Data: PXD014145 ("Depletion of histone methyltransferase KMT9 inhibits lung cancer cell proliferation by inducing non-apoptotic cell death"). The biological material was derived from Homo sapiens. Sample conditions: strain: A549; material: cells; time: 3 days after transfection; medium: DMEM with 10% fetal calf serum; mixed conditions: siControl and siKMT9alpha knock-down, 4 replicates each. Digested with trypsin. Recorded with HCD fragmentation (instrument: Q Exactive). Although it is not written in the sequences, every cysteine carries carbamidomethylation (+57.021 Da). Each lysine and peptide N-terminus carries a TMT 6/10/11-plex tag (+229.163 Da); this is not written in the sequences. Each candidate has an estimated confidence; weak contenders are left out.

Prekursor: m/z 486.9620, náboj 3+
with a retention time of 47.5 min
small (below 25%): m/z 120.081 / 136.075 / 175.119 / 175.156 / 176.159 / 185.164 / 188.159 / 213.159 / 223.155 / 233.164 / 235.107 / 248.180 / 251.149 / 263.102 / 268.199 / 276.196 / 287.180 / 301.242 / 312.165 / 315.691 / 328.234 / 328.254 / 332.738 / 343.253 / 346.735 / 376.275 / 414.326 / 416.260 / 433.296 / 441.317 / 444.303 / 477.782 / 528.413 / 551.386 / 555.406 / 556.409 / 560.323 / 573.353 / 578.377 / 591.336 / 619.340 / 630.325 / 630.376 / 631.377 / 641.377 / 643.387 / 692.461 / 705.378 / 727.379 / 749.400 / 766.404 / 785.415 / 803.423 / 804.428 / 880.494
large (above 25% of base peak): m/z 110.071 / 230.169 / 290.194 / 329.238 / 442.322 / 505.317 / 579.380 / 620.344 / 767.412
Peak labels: {"imm. H": 110.071, "imm. F": 120.081, "internal IH-CO": 223.155, "intact tag": 230.169, "internal FD-CO": 235.107, "internal IH": 251.149, "internal FD": 263.102, "b3++": 290.194, "a1+": 301.242, "b1+": 329.238, "b4++": 346.735, "y1+": 376.275, "a2+": 414.326, "b2+": 442.322, "b6++": 477.782, "y2+": 505.317, "a3+": 551.386, "b3+": 579.380, "y3+": 620.344, "b4+": 692.461, "y4-H2O+": 749.400, "y4+": 767.412, "y5+": 880.494}
Ranked matches:
1) VIHLFDEK (confident, 99%)
Mods: only the fixed ones; Chemical formula: C63[13C]8H113N13[15N]2O17; Monoisotopic mass: 1457.8648 Da; Share of listed intensity explained: 80%; Bonds covered: 7 of 7; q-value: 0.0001; From protein: Translation initiation factor IF-3, mitochondrial (MTIF3, Q9H2K0); Protein positions: 86-93; Taxon: Homo sapiens; Observed mass: 1457.864 Da; Order not fixed by the main ion series: none